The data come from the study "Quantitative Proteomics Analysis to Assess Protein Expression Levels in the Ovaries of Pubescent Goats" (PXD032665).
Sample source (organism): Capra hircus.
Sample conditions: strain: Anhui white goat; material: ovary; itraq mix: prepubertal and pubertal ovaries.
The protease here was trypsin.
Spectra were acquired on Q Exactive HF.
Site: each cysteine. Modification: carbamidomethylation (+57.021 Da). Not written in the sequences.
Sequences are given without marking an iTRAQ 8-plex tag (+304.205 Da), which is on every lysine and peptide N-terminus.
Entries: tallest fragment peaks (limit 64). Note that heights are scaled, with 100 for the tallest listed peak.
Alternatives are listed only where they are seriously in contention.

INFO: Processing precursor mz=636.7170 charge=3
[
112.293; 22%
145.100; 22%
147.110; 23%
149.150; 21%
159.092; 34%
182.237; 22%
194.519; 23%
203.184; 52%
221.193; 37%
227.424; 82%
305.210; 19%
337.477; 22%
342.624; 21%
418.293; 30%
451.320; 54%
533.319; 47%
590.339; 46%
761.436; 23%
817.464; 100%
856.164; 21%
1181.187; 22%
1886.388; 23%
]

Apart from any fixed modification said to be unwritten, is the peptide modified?
No, there is none to report.

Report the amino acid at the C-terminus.
That is lysine (K).

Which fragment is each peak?
418.293 b(1) +L; 533.319 b(2) +D; 590.339 b(3) +G; 817.464 b(5) +LN; 159.092 immonium W; 305.210 cleaved tag

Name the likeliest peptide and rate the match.
LDGLNLIDIWK, almost certain, 99%

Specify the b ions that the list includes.
b1, b2, b3 and b5.

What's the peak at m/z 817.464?
The peak at m/z 817.464 comes from b(5), that is, the first 5 residues (LDGLN), charge 1+.

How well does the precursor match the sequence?
Taking 636.7187 as the calculated m/z, the error equals -2.6 ppm.

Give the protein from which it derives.
Alkaline phosphatase (A0A8C2SDP1), residues 223 to 233; it is shared, with other genes numbering 1.